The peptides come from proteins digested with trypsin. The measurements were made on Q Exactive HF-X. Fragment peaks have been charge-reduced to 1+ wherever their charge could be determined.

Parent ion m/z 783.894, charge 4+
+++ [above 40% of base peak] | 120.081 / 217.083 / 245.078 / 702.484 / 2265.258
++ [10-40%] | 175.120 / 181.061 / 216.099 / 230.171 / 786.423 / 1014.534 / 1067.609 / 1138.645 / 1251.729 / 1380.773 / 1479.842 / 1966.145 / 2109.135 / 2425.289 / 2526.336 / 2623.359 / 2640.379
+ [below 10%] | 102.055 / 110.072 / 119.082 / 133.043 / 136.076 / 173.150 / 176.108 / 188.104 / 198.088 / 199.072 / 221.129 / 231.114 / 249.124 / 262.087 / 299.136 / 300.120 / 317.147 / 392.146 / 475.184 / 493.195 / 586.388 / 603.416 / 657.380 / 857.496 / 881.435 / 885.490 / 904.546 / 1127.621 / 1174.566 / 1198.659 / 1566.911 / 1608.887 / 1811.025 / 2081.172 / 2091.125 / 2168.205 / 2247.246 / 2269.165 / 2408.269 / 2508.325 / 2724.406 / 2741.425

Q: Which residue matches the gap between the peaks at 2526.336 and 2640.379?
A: The two peaks differ by 114.043; this matches asparagine (N), residue mass 114.043.

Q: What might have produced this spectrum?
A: DEFTNTC[Carbamidomethyl]PSDK[TMT6plex]EVEIAYSDVAK[TMT6plex]R
Confidence: confident, 99%
Close rivals: nothing close

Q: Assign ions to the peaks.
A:
| m/z | ion |
|---|---|
| 175.120 | y1 |
| 603.416 | y3 |
| 702.484 | y4 |
| 904.546 | y6 |
| 1067.609 | y7 |
| 1138.645 | y8 |
| 1251.729 | y9 |
| 1380.773 | y10 |
| 1479.842 | y11 |
| 1608.887 | y12 |
| 1966.145 | y13 |
| 2081.172 | y14 |
| 2168.205 | y15 |
| 2265.258 | y16 |
| 2425.289 | y17 |
| 2526.336 | y18 |
| 2640.379 | y19 |
| 2741.425 | y20 |
| 245.078 | b2 |
| 392.146 | b3 |
| 493.195 | b4 |
| 586.388 | y3-NH3 |
| 2247.246 | y16-H2O |
| 2408.269 | y17-NH3 |
| 2508.325 | y18-H2O |
| 2623.359 | y19-NH3 |
| 2724.406 | y20-NH3 |
| 475.184 | b4-H2O |
| 217.083 | a2 |
| 188.104 | internal TN-CO |
| 198.088 | internal TN-H2O |
| 216.099 | internal TN |
| 221.129 | internal FT-CO |
| 231.114 | internal FT-H2O |
| 249.124 | internal FT |
| 262.087 | internal TC[Carbamidomethyl] |
| 299.136 | internal TNT-H2O |
| 300.120 | internal PSD |
| 317.147 | internal TNT |
| 657.380 | internal PSDK[TMT6plex] |
| 786.423 | internal PSDK[TMT6plex]E |
| 885.490 | internal PSDK[TMT6plex]EV |
| 102.055 | immonium E |
| 120.081 | immonium F |
| 133.043 | immonium C(cam) |
| 136.076 | immonium Y |
| 230.171 | tag ion |

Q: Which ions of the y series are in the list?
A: y1, y3, y4, y6, y7, y8, y9, y10, y11, y12, y13, y14, y15, y16, y17, y18, y19 and y20.

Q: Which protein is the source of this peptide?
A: Chloride intracellular channel protein 4 (CLIC4, Q9Y696), residues 228 to 250.

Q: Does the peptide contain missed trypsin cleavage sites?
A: Total missed: 2 (after K11 and K22).

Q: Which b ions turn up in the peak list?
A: b2, b3 and b4.